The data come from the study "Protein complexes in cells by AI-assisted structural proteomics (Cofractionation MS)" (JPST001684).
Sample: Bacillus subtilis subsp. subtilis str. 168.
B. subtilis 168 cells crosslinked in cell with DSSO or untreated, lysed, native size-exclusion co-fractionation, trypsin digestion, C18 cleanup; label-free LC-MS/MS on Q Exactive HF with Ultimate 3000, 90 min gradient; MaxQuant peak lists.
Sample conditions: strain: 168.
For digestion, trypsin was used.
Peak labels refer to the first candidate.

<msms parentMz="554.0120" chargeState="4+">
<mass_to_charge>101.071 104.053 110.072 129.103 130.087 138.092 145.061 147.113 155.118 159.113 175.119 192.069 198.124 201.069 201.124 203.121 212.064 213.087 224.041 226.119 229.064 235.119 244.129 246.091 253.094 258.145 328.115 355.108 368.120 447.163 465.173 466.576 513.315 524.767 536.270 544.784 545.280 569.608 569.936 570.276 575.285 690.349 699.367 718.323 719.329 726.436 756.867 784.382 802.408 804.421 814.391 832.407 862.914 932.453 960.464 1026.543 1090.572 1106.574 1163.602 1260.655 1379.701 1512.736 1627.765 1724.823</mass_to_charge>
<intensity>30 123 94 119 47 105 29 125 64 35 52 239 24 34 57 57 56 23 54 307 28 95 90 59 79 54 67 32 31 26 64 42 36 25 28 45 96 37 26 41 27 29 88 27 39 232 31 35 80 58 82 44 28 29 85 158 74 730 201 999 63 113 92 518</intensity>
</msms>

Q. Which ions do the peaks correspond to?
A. M immonium 104.053; H immonium 110.072; b2 145.061; y1 175.119; internal PN[+0.9840] 213.087; b3-H2O 226.119; internal HP 235.119; b3 244.129; internal MN 246.091; internal DH 253.094; internal PN[+0.9840]D 328.115; internal N[+0.9840]DH 368.120; internal PN[+0.9840]DH 465.173; y14(3+) 466.576; y5 513.315; y14-H2O(2+) 690.349; y14(2+) 699.367; y7 726.436; y15(2+) 756.867; y16(2+) 814.391; y17(2+) 862.914; y11 1026.543; y12 1163.602; y13 1260.655; y14-H2O 1379.701; y15 1512.736; y16 1627.765; y17 1724.823

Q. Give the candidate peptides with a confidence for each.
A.
  GSVMNPN[+0.9840]DHPHGGGEGRAPIGR, very high

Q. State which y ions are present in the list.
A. y1, y5, y7, y11, y12, y13, y14, y15, y16 and y17.

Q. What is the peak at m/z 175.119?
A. The ion at m/z 175.119 is y1, corresponding to the last residue (R), charge 1+.

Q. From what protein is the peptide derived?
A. Large ribosomal subunit protein uL2 (rplB, P42919), residues 222 to 243.